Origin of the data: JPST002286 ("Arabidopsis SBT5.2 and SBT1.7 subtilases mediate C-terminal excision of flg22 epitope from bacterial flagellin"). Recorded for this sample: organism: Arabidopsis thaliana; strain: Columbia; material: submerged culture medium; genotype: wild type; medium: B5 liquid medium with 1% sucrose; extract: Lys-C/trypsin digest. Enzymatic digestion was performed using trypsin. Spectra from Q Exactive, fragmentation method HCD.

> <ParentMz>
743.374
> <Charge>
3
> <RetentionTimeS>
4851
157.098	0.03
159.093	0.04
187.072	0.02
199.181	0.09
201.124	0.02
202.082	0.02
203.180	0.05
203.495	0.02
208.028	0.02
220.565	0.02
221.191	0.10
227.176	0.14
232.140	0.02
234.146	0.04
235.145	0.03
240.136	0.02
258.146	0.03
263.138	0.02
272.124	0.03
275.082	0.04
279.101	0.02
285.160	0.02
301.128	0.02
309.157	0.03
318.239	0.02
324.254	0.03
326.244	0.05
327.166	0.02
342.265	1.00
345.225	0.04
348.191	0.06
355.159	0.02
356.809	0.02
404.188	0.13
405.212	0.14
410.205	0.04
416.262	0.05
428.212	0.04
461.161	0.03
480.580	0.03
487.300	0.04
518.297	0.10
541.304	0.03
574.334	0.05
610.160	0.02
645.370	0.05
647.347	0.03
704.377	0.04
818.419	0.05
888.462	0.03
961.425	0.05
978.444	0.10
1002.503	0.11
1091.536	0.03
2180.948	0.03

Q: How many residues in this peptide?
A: Length: 19 residues.

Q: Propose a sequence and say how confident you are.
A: LLVYAGEYDLIC(cam)NWLGNSK (prob. 99%)

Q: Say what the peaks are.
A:
mz,ion
234.146,y2
348.191,y3
405.212,y4
518.297,y5
704.377,y6
818.419,y7
978.444,y8
1091.536,y9
227.176,b2
326.244,b3
961.425,y8-NH3
199.181,a2
461.161,int C(cam)NW
159.093,W immonium

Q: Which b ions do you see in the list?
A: b2 and b3.

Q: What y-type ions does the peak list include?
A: y2, y3, y4, y5, y6, y7, y8 and y9.